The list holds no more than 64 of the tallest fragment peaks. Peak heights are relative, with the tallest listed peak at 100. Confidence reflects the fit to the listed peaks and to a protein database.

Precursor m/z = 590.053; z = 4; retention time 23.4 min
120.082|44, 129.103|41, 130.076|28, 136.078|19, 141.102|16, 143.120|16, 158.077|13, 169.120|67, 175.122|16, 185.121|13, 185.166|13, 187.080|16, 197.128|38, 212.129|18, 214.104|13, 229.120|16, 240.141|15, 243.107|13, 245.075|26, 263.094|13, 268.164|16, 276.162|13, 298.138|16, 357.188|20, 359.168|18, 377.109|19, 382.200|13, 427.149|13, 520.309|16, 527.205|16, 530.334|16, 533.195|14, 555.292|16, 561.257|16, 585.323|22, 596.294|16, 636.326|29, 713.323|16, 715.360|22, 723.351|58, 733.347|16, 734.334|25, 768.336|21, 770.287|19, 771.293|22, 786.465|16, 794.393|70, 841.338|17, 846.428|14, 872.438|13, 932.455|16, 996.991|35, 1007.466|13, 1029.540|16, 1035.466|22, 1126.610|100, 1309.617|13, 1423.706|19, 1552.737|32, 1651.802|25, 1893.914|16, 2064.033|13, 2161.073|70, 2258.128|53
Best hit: VPPAVNQVEC(cam)HPGWQQNKLR (confidence 99%)
Molecular formula: C103H161N33O29S
Calculated mass: 2356.1859 Da
Share of listed intensity explained: 33%
Bonds covered: 13 of 19
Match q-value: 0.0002
Order taken from the database: N6-Q7, C10-H11, G13-W14, N17-L19
Ion assignments: 175.122: y1, 197.128: b2, 268.164: internal PAV, 530.334: y4, 555.292: y9-NH3++, 786.465: y6, 996.991: y16++, 1029.540: y8, 1126.610: y9, 1423.706: y11, 1552.737: y12, 1651.802: y13, 1893.914: y15, 2064.033: y17, 2161.073: y18, 2258.128: y19

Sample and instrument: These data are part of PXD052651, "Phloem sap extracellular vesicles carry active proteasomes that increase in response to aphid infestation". The sample analysed here came from Cucumis melo var. momordica. The sample: material: phloem sap extracellular vesicles. Digestion was done with trypsin. MS/MS acquired on TripleTOF 5600.